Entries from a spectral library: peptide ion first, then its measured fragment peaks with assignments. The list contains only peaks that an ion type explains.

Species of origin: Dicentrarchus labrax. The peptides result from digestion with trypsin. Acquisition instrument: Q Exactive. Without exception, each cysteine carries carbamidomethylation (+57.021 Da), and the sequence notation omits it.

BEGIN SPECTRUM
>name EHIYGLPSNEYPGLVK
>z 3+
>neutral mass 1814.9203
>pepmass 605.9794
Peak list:
129.1023: 408 <y(1)-18>
130.0860: 150 <y(1)-17>
136.0756: 997 <immonium Y>
147.1126: 262 <y(1)>
155.0813: 179 <internal PG>
157.0969: 140 <internal PS-28>
185.0919: 134 <internal PS>
216.0974: 99 <internal NE-28>
226.0817: 88 <internal NE-18>
244.0924: 170 <internal NE>
246.1805: 174 <y(2)>
249.0977: 345 <b(2)-18>
251.1494: 109 <internal HI>
267.1085: 528 <b(2)>
268.1653: 338 <internal GLP>
281.1242: 95 <internal PSN-18>
299.1344: 87 <internal PSN>
362.1816: 128 <b(3)-18>
367.2335: 139 <internal PGLV>
380.1922: 401 <b(3)>
412.2198: 85 <internal LPSN>
428.1769: 109 <internal PSNE>
513.3394: 999 <y(5)>
543.7753: 84 <y(10)-17^2>
582.2658: 167 <b(5)-18>
600.2761: 440 <b(5)>
676.4015: 368 <y(6)>
685.3652: 243 <a(6)>
713.3610: 783 <b(6)>
805.4441: 154 <y(7)>
919.4869: 184 <y(8)>
END SPECTRUM
Estimated confidence: 0.99

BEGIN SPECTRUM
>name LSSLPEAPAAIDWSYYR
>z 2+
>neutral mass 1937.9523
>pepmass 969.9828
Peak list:
136.0755: 90 <immonium Y>
141.1020: 28 <internal AP-28>
159.0909: 26 <immonium W>
169.0969: 62 <internal AP>
173.1286: 115 <a(2)>
175.1190: 87 <y(1)>
183.1128: 126 <b(2)-18>
199.1075: 144 <internal PE-28>
201.1234: 118 <b(2)>
211.1439: 28 <internal LP>
227.1023: 351 <internal PE>
240.1340: 74 <internal APA>
270.1446: 698 <b(3)-18>
280.1654: 29 <internal SLP-18>
288.1552: 141 <b(3)>
298.1395: 483 <internal PEA>
298.1753: 25 <internal SLP>
338.1822: 29 <y(2)>
340.1865: 33 <internal LPE>
383.2291: 101 <b(4)-18>
411.2233: 46 <internal LPEA>
466.2288: 29 <internal PEAPA>
468.2456: 43 <internal PAAID>
537.2679: 25 <internal PEAPAA>
588.2776: 81 <y(4)>
621.3025: 26 <y(10)^2>
656.8190: 28 <y(11)^2>
657.3202: 28 <y(11)^2+i>
680.3595: 34 <b(7)-18>
769.8661: 37 <y(13)^2>
770.3665: 48 <y(13)^2+i>
774.3561: 467 <y(5)>
889.3808: 162 <y(6)>
1002.4646: 110 <y(7)>
1073.5042: 128 <y(8)>
1144.5436: 90 <y(9)>
1241.5944: 999 <y(10)>
1312.6305: 225 <y(11)>
1441.6678: 77 <y(12)>
1538.7262: 658 <y(13)>
END SPECTRUM
Estimated confidence: 0.99

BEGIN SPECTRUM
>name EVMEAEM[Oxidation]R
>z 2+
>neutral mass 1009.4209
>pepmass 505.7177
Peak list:
72.0817: 305 <immonium V>
84.0453: 108 <immonium E-18>
102.0557: 236 <a(1)>
104.0536: 987 <immonium M>
173.0926: 118 <internal EA-28>
175.1197: 150 <y(1)>
201.0874: 73 <internal EA>
201.1239: 999 <a(2)>
211.1085: 164 <b(2)-18>
229.1190: 283 <b(2)>
233.0959: 186 <internal ME-28>
258.1567: 130 <y(2)-64>
261.0910: 275 <internal ME>
322.1554: 150 <y(2)>
332.1275: 51 <internal MEA>
342.1484: 158 <b(3)-18>
387.1996: 94 <y(3)-64>
451.1975: 141 <y(3)>
458.2366: 377 <y(4)-64>
522.2359: 363 <y(4)>
587.2796: 330 <y(5)-64>
633.2660: 95 <y(5)-18>
651.2769: 273 <y(5)>
718.3200: 365 <y(6)-64>
782.3185: 121 <y(6)>
END SPECTRUM
Estimated confidence: 0.99